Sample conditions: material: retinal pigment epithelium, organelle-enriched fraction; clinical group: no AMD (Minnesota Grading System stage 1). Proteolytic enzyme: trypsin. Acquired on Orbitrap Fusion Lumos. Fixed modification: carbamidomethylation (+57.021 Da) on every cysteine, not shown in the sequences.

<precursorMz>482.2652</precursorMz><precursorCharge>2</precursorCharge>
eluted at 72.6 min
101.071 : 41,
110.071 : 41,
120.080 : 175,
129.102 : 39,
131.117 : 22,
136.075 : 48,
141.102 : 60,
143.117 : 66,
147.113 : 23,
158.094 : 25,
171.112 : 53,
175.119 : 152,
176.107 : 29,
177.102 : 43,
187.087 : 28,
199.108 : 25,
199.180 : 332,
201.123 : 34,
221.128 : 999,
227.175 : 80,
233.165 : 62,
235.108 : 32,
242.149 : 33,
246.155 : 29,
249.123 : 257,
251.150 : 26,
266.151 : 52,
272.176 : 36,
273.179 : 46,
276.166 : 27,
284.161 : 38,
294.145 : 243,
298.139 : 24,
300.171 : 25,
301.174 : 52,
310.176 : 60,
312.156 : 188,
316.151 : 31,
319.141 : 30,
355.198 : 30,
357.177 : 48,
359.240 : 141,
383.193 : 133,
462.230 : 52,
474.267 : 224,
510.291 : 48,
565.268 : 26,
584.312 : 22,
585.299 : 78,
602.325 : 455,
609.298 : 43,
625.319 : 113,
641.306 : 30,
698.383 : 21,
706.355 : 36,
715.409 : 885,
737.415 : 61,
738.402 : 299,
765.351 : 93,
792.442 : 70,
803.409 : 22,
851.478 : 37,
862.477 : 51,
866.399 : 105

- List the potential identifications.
  TFLQDLAR
Certainty: 99%
Competing matches: nothing close

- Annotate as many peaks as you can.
  immonium Q 101.071, immonium F 120.080, y1-NH3 158.094, y1 175.119, a2 221.128, int. LQ 242.149, y2 246.155, b2 249.123, int. LQD 357.177, y3 359.240, y4 474.267, y5-H2O 584.312, y5-NH3 585.299, y5 602.325, y6-NH3 698.383, y6 715.409, y7 862.477